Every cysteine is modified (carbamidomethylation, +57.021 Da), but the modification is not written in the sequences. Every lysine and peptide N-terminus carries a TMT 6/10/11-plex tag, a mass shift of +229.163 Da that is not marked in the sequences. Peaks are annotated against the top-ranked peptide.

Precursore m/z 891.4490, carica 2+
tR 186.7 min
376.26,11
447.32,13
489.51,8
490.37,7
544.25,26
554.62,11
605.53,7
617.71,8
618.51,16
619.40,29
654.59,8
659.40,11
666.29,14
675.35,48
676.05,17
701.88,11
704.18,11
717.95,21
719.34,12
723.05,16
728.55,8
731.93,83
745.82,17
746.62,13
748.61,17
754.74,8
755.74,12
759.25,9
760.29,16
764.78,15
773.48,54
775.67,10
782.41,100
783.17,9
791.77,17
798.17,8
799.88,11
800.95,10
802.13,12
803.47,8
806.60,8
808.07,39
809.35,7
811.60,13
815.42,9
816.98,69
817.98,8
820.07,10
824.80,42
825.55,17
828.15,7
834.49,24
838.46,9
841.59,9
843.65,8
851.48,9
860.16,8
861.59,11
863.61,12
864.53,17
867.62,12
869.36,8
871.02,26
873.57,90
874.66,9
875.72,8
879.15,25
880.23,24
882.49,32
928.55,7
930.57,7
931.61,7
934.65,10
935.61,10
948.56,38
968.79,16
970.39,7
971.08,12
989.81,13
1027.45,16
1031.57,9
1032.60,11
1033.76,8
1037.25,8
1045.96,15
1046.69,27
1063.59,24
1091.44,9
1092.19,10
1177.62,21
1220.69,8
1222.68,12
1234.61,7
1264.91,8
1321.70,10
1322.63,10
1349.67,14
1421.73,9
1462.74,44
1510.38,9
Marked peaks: 1462.74 -> b12+ | 948.56 -> b7+ | 882.49 -> precursor-H2O++ | 544.25 -> b3+ | 1063.59 -> b8+ | 834.49 -> y8+ | 1177.62 -> b9+ | 1349.67 -> b11+ | 447.32 -> b2+ | 719.34 -> y7+ | 1321.70 -> a11+ | 1220.69 -> y12-H2O+ | 605.53 -> y6+ | 1234.61 -> b10+
Candidates:
  CGPPPPIDNGDITSL (confidence 0.99)
Mods: only the fixed ones
Chemical formula: C74[13C]4H125N18[15N]O26S
Calculated mass: 1780.8868 Da
Backbone bonds with an ion: 8 of 14
Neutral mass: 1780.883 Da
Specificity: one end was not made by the enzyme

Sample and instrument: The sample under study is from Rattus norvegicus. Peptides were generated by digestion with trypsin. Setup: Orbitrap Fusion Lumos, CID. MS2 resolution: low (0.5 m/z tolerance).